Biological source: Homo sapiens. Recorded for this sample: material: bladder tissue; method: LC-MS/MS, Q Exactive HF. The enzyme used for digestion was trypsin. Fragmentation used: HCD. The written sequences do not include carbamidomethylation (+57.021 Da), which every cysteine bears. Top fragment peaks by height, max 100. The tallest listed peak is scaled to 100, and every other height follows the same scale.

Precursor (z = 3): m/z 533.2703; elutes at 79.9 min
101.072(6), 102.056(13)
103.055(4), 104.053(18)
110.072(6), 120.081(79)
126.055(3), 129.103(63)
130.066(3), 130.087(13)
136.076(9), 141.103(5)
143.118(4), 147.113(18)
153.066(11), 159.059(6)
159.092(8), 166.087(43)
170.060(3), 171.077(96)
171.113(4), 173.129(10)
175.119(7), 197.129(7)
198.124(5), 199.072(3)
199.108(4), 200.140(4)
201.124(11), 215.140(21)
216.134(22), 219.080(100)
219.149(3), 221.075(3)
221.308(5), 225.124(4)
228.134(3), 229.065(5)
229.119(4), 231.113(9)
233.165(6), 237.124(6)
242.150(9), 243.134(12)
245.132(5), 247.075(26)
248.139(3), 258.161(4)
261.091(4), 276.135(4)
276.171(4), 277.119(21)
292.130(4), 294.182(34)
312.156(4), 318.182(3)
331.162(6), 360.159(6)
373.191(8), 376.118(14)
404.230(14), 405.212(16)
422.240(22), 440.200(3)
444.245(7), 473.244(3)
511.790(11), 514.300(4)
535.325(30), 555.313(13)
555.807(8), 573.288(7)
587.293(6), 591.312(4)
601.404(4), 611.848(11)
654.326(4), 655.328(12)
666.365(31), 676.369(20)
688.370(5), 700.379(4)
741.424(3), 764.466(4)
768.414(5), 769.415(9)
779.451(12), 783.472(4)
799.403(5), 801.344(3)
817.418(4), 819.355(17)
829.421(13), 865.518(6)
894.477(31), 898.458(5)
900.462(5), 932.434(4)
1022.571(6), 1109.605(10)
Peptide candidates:
  DMELSKDIMIQFK, probability 99%
Modifications: none; Share of listed intensity explained: 64%; Bond coverage: 11 of 12; Protein: Cullin-4B (CUL4B, Q13620); Species: Homo sapiens; Stretches of unproven order: D1-M2
Peaks accounted for: imm. Q at 101.072, imm. E at 102.056, imm. M at 104.053, imm. F at 120.081, y_1-H2O at 129.103, y_1-NH3 at 130.087, y_1 at 147.113, internal LS-CO at 173.129, internal SK-H2O at 198.124, internal LS at 201.124, internal EL-CO at 215.140, internal SK at 216.134, a_2 at 219.080, internal EL-H2O at 225.124, b_2-H2O at 229.065, internal DI at 229.119, internal IQ at 242.150, internal EL at 243.134, internal IM at 245.132, b_2 at 247.075, internal QF-CO at 248.139, internal ME at 261.091, internal QF at 276.135, y_2-H2O at 276.171, y_2 at 294.182, internal SKD at 331.162, internal DIM at 360.159, internal MIQ at 373.191, b_3 at 376.118, y_3-H2O at 404.230, y_3-NH3 at 405.212, y_3 at 422.240, internal LSKD at 444.245, internal DIMI at 473.244, y_8²⁺ at 511.790, y_4 at 535.325, y_10²⁺ at 611.848, y_5 at 666.365, y_11²⁺ at 676.369, y_6 at 779.451, precursor²⁺ at 799.403, b_7-H2O at 801.344, b_7 at 819.355, y_7 at 894.477, b_8 at 932.434, y_8 at 1022.571, y_9 at 1109.605